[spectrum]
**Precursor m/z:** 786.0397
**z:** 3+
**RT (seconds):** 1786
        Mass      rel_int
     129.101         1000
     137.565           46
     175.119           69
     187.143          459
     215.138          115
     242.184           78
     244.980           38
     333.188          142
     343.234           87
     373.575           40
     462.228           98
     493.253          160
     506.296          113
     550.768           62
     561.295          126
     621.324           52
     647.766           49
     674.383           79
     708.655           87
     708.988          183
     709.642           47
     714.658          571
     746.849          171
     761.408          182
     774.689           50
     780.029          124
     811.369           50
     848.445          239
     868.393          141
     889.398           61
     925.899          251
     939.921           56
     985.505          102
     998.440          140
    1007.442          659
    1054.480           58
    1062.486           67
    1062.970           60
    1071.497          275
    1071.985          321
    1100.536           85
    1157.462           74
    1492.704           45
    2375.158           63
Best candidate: TLKYDNEGSTFDHSSIVEGTR (0.99)
Modifications: none; Elemental formula: C100H154N28O38; Precursor mass error: -0.3 ppm; Cleavages seen: 15 of 20; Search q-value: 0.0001; Source protein: Replication protein A C-terminal domain-containing protein (rpa-2, Q95Y97)
Peak assignments: {"y1+": 175.119, "y3+": 333.188, "y4+": 462.228, "y5+": 561.295, "y6+": 674.383, "y7+": 761.408, "y8+": 848.445, "y9+": 985.505, "y9++": 493.253, "y10+": 1100.536, "y10++": 550.768, "y14+": 1492.704, "y14++": 746.849, "y15++": 811.369, "y16++": 868.393, "y17++": 925.899, "y18++": 1007.442, "y19++": 1071.497, "y19+++": 714.658, "b2+": 215.138, "b3+": 343.234, "b4+": 506.296, "b5+": 621.324, "y18-H2O++": 998.440, "y19-H2O++": 1062.486, "y19-NH3++": 1062.970, "b16-H2O++": 889.398, "a2+": 187.143, "parent-H2O+++": 780.029, "int(LK)": 242.184}

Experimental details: organism=Caenorhabditis elegans. Sample conditions: material: embryos; treatment: heat stress (26 °C); extract: GFP-Trap immunoprecipitation. The peptides result from digestion with trypsin. MS instrument: Orbitrap Exploris 480 | fragmentation: HCD.